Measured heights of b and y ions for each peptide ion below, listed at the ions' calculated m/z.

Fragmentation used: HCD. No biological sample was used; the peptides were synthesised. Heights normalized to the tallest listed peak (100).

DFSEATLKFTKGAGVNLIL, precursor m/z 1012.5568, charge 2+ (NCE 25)
947.009[100] (b18++)
890.467[54] (b17++)
833.925[19] (b16++)
651.262[14] (b6)
1132.672[13] (y11)
955.043[13] (y18++)
764.346[12] (b7)
1140.557[12] (b10)
550.214[11] (b5)
1039.510[11] (b9)
985.604[9] (y10)
756.461[9] (y8)
1268.652[8] (b11)
1260.767[8] (y12)
263.103[6] (b2)
350.135[6] (b3)
773.472[6] (y15++)
776.904[6] (b15++)
479.177[6] (b4)
884.556[6] (y9)
245.186[5] (y2)
1396.711[5] (b13)
892.441[4] (b8)
472.313[4] (y4)
737.953[3] (y14++)
837.993[3] (y16++)
1325.674[2] (b12)
1552.801[2] (b15)
1373.851[2] (y13)
699.440[2] (y7)
628.403[2] (y6)
1474.899[2] (y14)

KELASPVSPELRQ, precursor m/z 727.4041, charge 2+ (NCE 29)
925.510[100] (y8)
1012.542[48] (y9)
529.298[32] (b5)
1083.579[31] (y10)
1196.663[25] (y11)
729.389[22] (y6)
442.266[21] (b4)
642.357[19] (y5)
371.229[18] (b3)
416.262[16] (y3)
258.145[14] (b2)
1325.706[10] (y12)
654.370[8] (b12++)
725.419[7] (b7)
147.076[7] (y1)
463.259[6] (y8++)
828.457[6] (y7)
812.451[5] (b8)
1038.547[5] (b10)
506.775[4] (y9++)
303.178[3] (y2)
626.351[2] (b6)
545.304[1] (y4)
909.504[1] (b9)
1151.631[1] (b11)
598.835[1] (y11++)

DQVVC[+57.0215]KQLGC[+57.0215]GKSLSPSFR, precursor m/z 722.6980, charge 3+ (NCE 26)
912.466[100] (y16++)
862.932[74] (y15++)
244.093[67] (b2)
962.001[51] (y17++)
343.161[38] (b3)
793.420[37] (y7)
782.917[25] (y14++)
593.304[17] (y5)
718.869[16] (y13++)
598.298[14] (y11++)
706.388[13] (y6)
175.119[11] (y1)
442.230[11] (b4)
506.272[10] (y4)
654.840[9] (y12++)
730.853[9] (b13++)
978.537[8] (y9)
687.337[7] (b12++)
569.787[7] (y10++)
971.498[6] (b8)
787.395[5] (b14++)
1195.589[5] (y11)
858.414[5] (b7)
489.772[4] (y9++)
921.515[4] (y8)
830.911[4] (b15++)

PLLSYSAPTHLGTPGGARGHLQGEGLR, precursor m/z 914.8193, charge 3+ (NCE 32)
1006.033[100] (y20++)
211.144[83] (b2)
1085.067[47] (y22++)
1210.115[46] (y24++)
1041.551[28] (y21++)
324.228[26] (b3)
1266.657[24] (y25++)
781.911[24] (y16++)
1166.599[22] (y23++)
838.453[18] (y17++)
345.224[16] (y3)
411.260[15] (b4)
702.876[14] (y14++)
175.119[13] (y1)
1042.555[12] (b21++)
906.982[11] (y18++)
909.490[6] (y8)
957.506[5] (y19++)
966.512[4] (y9)
574.324[4] (b5)
1323.199[3] (y26++)
661.356[3] (b6)
1067.552[3] (b10)
753.400[3] (y15++)
1180.636[2] (b11)
829.445[2] (b8)
659.347[2] (y6)
732.393[2] (b7)
531.289[2] (y5)
772.431[2] (y7)
474.267[1] (y4)
1404.745[1] (y14)
1106.585[1] (b22++)
625.839[1] (y12++)

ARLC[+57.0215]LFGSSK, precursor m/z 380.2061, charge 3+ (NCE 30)
501.260[100] (b4)
378.198[80] (y4)
525.267[49] (y5)
614.344[42] (b5)
234.145[31] (y2)
147.113[19] (y1)
321.177[18] (y3)
341.230[16] (b3)
228.146[16] (b2)
251.134[7] (b4++)
638.351[5] (y6)
263.137[4] (y5++)
456.236[1] (y8++)

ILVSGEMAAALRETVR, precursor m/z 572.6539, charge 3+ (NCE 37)
745.393[100] (y14++)
695.859[77] (y13++)
227.175[30] (b2)
175.119[23] (y1)
801.935[22] (y15++)
652.343[20] (y12++)
559.311[12] (y10++)
375.235[4] (y3)
493.791[4] (y9++)
623.832[4] (y11++)
504.278[2] (y4)
326.244[1] (b3)
458.272[1] (y8++)
844.500[1] (y7)
773.463[1] (y6)

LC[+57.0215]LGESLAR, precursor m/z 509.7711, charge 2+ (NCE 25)
274.122[100] (b2)
745.420[95] (y7)
632.336[64] (y6)
453.229[38] (y8++)
387.206[13] (b3)
446.272[12] (y4)
905.451[10] (y8)
575.315[7] (y5)
444.228[5] (b4)
246.156[3] (y2)
175.119[3] (y1)
359.240[2] (y3)
373.214[2] (y7++)
573.270[1] (b5)
660.302[1] (b6)
773.386[1] (b7)
844.423[1] (b8)
316.672[1] (y6++)
288.161[1] (y5++)

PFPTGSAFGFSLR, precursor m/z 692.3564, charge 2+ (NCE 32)
1139.584[100] (y11)
570.296[68] (y11++)
941.484[41] (y9)
1042.532[38] (y10)
245.128[30] (b2)
579.325[24] (y5)
726.393[22] (y6)
797.430[22] (y7)
175.119[16] (y1)
884.462[12] (y8)
643.830[11] (y12++)

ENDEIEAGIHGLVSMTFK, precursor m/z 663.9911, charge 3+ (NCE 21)
695.363[100] (y13++)
751.905[60] (y14++)
630.842[39] (y12++)
595.324[25] (y11++)
873.940[24] (y16++)
816.427[11] (y15++)
510.271[6] (y9++)
244.093[5] (b2)
882.475[4] (y8)
488.162[3] (b4)
601.246[3] (b5)
930.962[2] (y17++)
566.813[2] (y10++)
613.301[2] (y5)
1019.534[2] (y9)
359.120[2] (b3)

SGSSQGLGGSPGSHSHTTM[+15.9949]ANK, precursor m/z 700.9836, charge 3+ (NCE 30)
742.831[100] (y15++)
827.884[82] (y17++)
642.284[30] (b15++)
642.294[30] (y12++)
799.373[23] (y16++)
714.320[20] (y14++)
447.183[11] (b5)
232.093[11] (b3)
685.810[10] (y13++)
935.429[8] (y19++)
891.913[7] (y18++)
145.061[7] (b2)
617.289[6] (b7)
818.364[5] (b10)
818.383[5] (y7)
319.125[5] (b4)
905.415[4] (y8)
681.324[4] (y6)
580.276[4] (y5)
521.740[4] (y9++)
332.193[3] (y3)
504.205[3] (b6)
1283.561[3] (b15)
1283.580[3] (y12)
593.767[3] (y11++)
261.156[3] (y2)
1042.474[3] (y9)
147.113[2] (y1)

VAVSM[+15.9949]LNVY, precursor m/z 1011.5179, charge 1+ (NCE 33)
731.376[100] (b7)
504.249[72] (b5)
617.333[53] (b6)
830.444[47] (b8)
171.113[46] (b2)
270.181[37] (b3)
357.213[31] (b4)
281.150[15] (y2)
655.312[8] (y5)
508.277[7] (y4)